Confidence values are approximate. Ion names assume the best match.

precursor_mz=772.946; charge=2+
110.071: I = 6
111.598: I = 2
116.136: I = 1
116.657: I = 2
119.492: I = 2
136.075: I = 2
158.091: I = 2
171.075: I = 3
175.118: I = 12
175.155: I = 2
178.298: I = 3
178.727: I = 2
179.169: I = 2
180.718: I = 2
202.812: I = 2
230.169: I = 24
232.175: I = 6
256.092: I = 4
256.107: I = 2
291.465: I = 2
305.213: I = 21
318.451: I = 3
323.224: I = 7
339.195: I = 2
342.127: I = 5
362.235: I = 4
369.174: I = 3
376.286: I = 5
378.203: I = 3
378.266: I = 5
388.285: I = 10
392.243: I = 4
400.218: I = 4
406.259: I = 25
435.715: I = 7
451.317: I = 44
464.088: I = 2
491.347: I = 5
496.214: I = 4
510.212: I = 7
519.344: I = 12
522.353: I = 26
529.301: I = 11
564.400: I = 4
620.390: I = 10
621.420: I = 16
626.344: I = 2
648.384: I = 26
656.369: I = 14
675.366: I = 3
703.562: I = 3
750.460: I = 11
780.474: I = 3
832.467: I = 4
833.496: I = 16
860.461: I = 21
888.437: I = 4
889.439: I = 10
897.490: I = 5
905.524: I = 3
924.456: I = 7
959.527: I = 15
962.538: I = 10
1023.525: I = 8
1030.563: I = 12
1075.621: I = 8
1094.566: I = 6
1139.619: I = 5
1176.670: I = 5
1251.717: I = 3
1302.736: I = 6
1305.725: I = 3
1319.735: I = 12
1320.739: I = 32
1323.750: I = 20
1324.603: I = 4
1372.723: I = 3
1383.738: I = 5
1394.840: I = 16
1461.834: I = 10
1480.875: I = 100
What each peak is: 451.317: y1; 522.353: y2; 621.420: y3; 750.460: y4; 897.490: y5; 1139.619: y7; 406.259: b1; 519.344: b2; 648.384: b3; 924.456: b5; 1023.525: b6; 1094.566: b7; 833.496: y5-CH4SO; 962.538: y6-CH4SO; 1075.621: y7-CH4SO; 860.461: b5-CH4SO; 959.527: b6-CH4SO; 1030.563: b7-CH4SO; 378.266: a1; 491.347: a2; 620.390: a3; 305.213: whole tag
Suggested sequence: (+304.21)-TLEM(+15.99)EVAK(+304.21) - 99%
PTMs: a TMTpro tag on the N-terminus, oxidation on M4 and a TMTpro tag on K8
Molecular formula: C55[13C]14H119N11[15N]4O21S
Intensity explained: 42%
Bonds covered: 7 of 7
Residues the ladder does not order: none

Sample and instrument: The sample was taken from Mus musculus. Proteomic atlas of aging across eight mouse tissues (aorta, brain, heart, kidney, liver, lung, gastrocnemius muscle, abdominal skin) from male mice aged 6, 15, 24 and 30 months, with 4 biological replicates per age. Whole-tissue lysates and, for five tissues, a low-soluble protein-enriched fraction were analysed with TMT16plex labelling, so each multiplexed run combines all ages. Experimental condition: strain: C57BL/6J; genotype: wild type; mixed in run: ages 6, 15, 24 and 30 months. Protease for the digest: trypsin. Instrument = Orbitrap Fusion Lumos.